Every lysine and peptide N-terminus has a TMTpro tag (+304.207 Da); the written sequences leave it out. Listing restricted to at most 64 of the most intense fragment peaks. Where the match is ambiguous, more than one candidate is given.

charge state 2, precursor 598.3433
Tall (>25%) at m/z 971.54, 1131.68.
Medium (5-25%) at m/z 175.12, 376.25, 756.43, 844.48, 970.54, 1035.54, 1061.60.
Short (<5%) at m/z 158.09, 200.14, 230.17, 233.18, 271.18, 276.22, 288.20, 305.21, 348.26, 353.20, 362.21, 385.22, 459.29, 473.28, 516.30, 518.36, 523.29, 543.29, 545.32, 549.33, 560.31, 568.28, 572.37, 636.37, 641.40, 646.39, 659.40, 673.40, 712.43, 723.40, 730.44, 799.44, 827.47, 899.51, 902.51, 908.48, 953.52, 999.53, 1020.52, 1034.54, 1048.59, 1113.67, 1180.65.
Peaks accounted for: 175.12 [y1 +R], 288.20 [y2 +I], 473.28 [y4 +AN], 560.31 [y5 +S], 673.40 [y6 +L], 376.25 [b1 +A], 523.29 [b2 +M[+15.9949]], 636.37 [b3 +L], 723.40 [b4 +S], 908.48 [b6 +AN], 158.09 [y1-NH3], 271.18 [y2-NH3], 385.22 [y3-NH3], 543.29 [y5-NH3], 756.43 [y7-CH4SO], 459.29 [b2-CH4SO], 572.37 [b3-CH4SO], 659.40 [b4-CH4SO], 730.44 [b5-CH4SO], 844.48 [b6-CH4SO], 348.26 [a1], 305.21 [intact tag]
Best hit: AM[+15.9949]LSANIR
How sure: 95%
PTMs: oxidation on M2
Calculated mass: 1194.6715 Da
Mass error: +0.4 ppm
Matched intensity: 24%
Cleavages seen: 6 of 7
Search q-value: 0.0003
Stretches of unproven order: A5-N6

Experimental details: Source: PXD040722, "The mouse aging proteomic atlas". Species: Mus musculus. Sample conditions: strain: C57BL/6J; genotype: wild type; mixed in run: ages 6, 15, 24 and 30 months. Digestion was done with trypsin. Measurements were performed with Orbitrap Fusion Lumos as the instrument.